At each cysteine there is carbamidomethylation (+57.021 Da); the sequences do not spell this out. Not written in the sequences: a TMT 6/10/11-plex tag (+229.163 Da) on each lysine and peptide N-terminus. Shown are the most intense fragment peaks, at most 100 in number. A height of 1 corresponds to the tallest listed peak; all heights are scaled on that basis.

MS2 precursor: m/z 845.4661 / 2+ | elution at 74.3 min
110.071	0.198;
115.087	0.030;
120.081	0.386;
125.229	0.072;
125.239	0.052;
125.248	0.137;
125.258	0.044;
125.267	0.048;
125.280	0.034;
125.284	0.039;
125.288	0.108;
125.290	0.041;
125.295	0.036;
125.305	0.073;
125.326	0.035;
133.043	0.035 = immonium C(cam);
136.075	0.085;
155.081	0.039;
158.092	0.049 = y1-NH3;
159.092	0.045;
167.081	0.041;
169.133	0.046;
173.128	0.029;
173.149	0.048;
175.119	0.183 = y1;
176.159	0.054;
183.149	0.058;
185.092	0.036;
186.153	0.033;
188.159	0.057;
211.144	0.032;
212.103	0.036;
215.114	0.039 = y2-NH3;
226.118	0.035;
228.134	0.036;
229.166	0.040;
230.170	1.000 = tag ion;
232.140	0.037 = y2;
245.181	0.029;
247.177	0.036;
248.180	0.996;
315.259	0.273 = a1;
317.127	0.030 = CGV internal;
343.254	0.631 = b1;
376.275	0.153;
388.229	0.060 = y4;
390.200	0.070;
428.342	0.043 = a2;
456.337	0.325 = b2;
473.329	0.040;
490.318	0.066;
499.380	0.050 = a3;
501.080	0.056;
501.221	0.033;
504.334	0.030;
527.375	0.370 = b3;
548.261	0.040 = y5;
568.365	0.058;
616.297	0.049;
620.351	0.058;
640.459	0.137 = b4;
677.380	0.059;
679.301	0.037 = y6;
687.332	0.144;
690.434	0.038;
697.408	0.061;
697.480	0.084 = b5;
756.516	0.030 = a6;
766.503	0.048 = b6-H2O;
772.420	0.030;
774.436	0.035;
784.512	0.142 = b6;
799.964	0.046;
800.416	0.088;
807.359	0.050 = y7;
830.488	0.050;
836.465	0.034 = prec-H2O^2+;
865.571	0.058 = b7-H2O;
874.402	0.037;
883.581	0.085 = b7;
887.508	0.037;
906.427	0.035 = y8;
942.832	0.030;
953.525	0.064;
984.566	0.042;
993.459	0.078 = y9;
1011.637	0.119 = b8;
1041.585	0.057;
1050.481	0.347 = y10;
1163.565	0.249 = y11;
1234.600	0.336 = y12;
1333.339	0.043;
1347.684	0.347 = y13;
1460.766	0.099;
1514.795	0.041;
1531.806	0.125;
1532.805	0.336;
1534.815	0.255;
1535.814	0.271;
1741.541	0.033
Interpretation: LLALGSVQMCGVGR (confidence 0.90)
Modified residues: only the fixed ones
Monoisotopic mass: 1688.9269 Da
Share of listed intensity explained: 48%
From protein: Glycogen debranching enzyme (agla, A0A8C5CN60)
Residues: 1042-1055
Observed mass: 1688.918 Da
Residues the ladder does not order: G11-V12

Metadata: Species: Gadus morhua. Conditions of this sample: material: liver. The protein sample was treated with trypsin for digestion. The peptide ions were fragmented by HCD; the mass spectrometer was Q Exactive.